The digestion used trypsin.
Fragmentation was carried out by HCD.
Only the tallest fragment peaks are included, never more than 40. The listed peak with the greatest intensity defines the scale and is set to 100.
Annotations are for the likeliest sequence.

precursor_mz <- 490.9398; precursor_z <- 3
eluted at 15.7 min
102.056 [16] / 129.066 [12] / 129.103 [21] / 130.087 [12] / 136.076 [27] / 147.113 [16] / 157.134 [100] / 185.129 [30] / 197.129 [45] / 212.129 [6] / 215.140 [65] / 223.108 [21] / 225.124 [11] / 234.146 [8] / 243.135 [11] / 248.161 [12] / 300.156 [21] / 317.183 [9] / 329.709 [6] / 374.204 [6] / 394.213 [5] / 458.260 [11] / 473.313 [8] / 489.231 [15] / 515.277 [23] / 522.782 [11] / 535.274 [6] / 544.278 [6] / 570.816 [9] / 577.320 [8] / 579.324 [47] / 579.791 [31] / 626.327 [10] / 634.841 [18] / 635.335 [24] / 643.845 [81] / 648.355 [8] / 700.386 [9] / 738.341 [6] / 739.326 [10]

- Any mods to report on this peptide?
  Modifications to report: none.

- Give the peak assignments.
  m/z 102.056: imm. E
m/z 129.103: y1-H2O
m/z 130.087: y1-NH3
m/z 147.113: y1
m/z 157.134: a2
m/z 185.129: b2
m/z 215.140: internal LE-CO
m/z 225.124: internal LE-H2O
m/z 243.135: internal LE
m/z 329.709: y5(2+)
m/z 458.260: y7(2+)
m/z 522.782: y8(2+)
m/z 570.816: y9-NH3(2+)
m/z 579.324: y9(2+)
m/z 634.841: y10-H2O(2+)
m/z 635.335: y10-NH3(2+)
m/z 643.845: y10(2+)
m/z 700.386: y11(2+)

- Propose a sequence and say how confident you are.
  ALELEQERQRAK (99%)

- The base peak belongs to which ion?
  m/z 157.134 is assigned as a2, that is, the first 2 residues (AL), charge 1+, minus CO.